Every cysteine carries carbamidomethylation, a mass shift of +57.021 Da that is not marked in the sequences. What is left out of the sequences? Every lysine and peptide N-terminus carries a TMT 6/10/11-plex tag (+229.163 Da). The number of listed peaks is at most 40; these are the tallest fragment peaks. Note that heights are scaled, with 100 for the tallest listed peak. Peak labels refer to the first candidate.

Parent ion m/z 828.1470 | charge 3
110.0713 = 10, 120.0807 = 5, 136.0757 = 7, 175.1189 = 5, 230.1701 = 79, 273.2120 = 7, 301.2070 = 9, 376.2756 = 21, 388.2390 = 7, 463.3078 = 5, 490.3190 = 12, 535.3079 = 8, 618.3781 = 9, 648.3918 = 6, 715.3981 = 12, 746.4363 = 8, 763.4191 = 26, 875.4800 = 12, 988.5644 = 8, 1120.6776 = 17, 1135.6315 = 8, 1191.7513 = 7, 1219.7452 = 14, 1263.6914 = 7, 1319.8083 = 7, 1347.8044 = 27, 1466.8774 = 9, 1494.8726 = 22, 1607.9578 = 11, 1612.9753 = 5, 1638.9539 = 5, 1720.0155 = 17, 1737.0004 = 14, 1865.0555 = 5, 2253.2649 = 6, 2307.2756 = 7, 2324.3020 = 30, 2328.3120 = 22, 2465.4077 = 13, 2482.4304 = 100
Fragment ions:
* 120.0807 = immonium F
* 230.1701 = whole tag
* 273.2120 = a1+
* 301.2070 = b1+
* 376.2756 = y1+
* 388.2390 = b2+
* 490.3190 = y2+
* 535.3079 = b3+
* 618.3781 = y3+
* 648.3918 = b4+
* 746.4363 = y4+
* 763.4191 = b5+
* 875.4800 = y5+
* 988.5644 = y6+
* 1120.6776 = b6+
* 1135.6315 = y7+
* 1191.7513 = a7+
* 1219.7452 = b7+
* 1263.6914 = y8+
* 1319.8083 = a8+
* 1347.8044 = b8+
* 1466.8774 = a9+
* 1494.8726 = b9+
* 1607.9578 = b10+
* 1720.0155 = y10+
* 1737.0004 = b11+
* 1865.0555 = b12+
* 2482.4304 = precursor+
Candidates, best first:
* ASFIDKVQFLEQQNK, high
Modified residues: only the fixed ones
Molecular formula: C105[13C]12H187N24[15N]3O31
Calculated mass: 2481.4200 Da
Precursor error: -0.3 ppm
Bond coverage: 14 of 14
Protein: Keratin, type II cytoskeletal 4 (KRT4, P19013)
Precursor neutral mass: 2481.419 Da
Cleavage: one end was not made by the enzyme

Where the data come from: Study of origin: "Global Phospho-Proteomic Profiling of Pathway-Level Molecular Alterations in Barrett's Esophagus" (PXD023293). The sample analysed here came from Homo sapiens. Recorded for this sample: material: esophageal biopsy; multiplexed: Barrett's esophagus, paired adjacent normal and non-Barrett's control biopsies. Protease for the digest: trypsin. These spectra were measured on Q Exactive HF-X. The software merged each recognised isotope cluster into one peak at charge 1.